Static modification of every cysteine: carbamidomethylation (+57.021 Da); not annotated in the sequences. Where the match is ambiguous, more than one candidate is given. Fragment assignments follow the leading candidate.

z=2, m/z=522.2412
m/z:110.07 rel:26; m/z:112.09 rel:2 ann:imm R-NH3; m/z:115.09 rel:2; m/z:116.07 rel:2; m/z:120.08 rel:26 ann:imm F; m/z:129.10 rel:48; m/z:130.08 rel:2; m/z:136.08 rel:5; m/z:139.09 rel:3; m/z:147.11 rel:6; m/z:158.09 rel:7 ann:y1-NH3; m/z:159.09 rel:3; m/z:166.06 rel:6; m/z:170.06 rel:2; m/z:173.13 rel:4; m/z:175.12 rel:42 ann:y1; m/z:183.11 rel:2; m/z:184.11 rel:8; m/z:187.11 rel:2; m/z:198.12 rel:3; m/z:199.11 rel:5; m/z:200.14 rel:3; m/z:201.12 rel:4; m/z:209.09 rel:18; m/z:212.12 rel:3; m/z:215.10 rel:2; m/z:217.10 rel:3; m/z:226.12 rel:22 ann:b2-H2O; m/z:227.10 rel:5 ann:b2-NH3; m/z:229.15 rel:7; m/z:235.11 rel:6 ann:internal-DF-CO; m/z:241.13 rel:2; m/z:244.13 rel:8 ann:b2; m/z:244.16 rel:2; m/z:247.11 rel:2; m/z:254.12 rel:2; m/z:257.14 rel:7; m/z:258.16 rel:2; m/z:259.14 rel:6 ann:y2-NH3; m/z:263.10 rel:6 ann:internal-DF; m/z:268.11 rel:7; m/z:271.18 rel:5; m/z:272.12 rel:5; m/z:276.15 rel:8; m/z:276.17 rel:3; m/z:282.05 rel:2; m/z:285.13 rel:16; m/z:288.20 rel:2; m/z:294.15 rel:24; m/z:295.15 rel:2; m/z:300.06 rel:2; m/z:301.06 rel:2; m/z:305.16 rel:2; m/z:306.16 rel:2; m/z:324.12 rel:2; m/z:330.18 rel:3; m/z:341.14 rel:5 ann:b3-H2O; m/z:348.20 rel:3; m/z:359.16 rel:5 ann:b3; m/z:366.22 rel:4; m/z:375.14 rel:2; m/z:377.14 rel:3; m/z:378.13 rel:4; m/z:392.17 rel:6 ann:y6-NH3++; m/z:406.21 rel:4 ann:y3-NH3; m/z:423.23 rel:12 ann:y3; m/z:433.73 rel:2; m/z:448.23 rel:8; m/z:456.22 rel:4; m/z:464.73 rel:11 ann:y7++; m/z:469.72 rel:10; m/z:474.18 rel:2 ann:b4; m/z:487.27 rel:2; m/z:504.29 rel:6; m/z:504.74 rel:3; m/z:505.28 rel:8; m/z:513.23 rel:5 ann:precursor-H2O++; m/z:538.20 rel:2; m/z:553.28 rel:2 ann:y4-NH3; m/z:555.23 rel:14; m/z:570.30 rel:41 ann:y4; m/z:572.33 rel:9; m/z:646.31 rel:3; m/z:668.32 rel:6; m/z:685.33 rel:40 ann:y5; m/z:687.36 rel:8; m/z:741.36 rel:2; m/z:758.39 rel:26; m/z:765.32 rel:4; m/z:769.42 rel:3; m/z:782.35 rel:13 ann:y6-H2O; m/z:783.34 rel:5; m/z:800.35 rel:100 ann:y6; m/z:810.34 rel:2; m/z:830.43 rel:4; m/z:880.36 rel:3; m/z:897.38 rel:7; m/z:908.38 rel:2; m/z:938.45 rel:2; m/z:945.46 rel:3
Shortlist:
* DKDDFFTR, secure, 99%
Modifications: none
Molecular formula: C46H66N12O16
Precursor error: -4.0 ppm
Matched intensity: 46%
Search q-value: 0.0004
Residues whose order the peaks leave open: F6-T7

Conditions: The sample was taken from Bos taurus. Recorded for this sample: strain: Holstein; material: rumen epithelium. Protease for the digest: trypsin. Which instrument and fragmentation? Q Exactive HF and HCD.